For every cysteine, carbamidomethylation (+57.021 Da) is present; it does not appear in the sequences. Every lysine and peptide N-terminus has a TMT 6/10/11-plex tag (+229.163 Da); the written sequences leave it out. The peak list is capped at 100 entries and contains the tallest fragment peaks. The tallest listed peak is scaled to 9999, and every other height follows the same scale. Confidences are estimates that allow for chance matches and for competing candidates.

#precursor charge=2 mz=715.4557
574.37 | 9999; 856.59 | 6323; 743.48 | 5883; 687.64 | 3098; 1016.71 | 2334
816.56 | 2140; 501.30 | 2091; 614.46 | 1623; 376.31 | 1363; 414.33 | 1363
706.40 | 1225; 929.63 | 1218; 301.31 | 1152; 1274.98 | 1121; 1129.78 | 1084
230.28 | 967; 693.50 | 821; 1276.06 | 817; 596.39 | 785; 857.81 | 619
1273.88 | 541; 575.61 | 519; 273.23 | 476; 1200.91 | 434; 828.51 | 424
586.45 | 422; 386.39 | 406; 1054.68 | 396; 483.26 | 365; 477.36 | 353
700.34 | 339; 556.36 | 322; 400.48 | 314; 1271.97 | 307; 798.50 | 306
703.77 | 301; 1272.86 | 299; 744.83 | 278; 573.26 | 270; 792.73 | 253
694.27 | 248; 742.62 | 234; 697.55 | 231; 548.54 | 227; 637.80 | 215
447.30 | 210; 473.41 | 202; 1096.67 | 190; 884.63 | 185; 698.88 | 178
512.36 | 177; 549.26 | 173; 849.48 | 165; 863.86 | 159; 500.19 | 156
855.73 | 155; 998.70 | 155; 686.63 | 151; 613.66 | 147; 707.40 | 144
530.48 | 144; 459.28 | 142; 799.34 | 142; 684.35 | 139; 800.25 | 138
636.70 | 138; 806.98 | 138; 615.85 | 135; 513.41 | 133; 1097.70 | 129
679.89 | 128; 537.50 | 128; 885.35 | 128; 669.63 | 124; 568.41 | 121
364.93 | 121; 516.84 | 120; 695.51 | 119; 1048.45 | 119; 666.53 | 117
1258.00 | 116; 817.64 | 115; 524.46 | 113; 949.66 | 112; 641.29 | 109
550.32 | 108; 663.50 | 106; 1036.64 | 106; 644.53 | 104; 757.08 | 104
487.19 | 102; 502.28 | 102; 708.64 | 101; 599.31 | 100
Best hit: ALSIEIPTK (0.99)
Calculated monoisotopic mass: 1428.8958 Da
Precursor mass error: +0.8 ppm
Explained intensity: 74%
Protein match: Nuclear cap-binding protein subunit 1 (PAPYR_10227, A0ABQ8U6I2)
Location: 30-38
Measured neutral mass: 1428.897 Da
Assigned peaks: 574.37 -> y3+ | 856.59 -> b6+ | 743.48 -> b5+ | 687.64 -> y4+ | 1016.71 -> y7+ | 816.56 -> y5+ | 501.30 -> b3+ | 614.46 -> b4+ | 376.31 -> y1+ | 414.33 -> b2+ | 706.40 -> prec-H2O++ | 929.63 -> y6+ | 301.31 -> b1+ | 1129.78 -> y8+ | 596.39 -> b4-H2O+ | 273.23 -> a1+ | 828.51 -> a6+ | 586.45 -> a4+ | 386.39 -> a2+ | 1054.68 -> b8+ | 483.26 -> b3-H2O+ | 477.36 -> y2+ | 798.50 -> y5-H2O+ | 473.41 -> a3+ | 799.34 -> y5-H2O+ M+1 | 817.64 -> y5+ M+1 | 502.28 -> b3+ M+1

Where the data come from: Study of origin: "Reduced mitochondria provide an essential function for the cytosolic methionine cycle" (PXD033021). The sample was taken from Paratrimastix pyriformis. The sample: material: cells; tmt channels: differential centrifugation subcellular fractions (LOPIT). Proteolysis: trypsin. Instrument: Orbitrap Fusion (fragmentation by CID). Fragment m/z values are accurate only to about 0.5.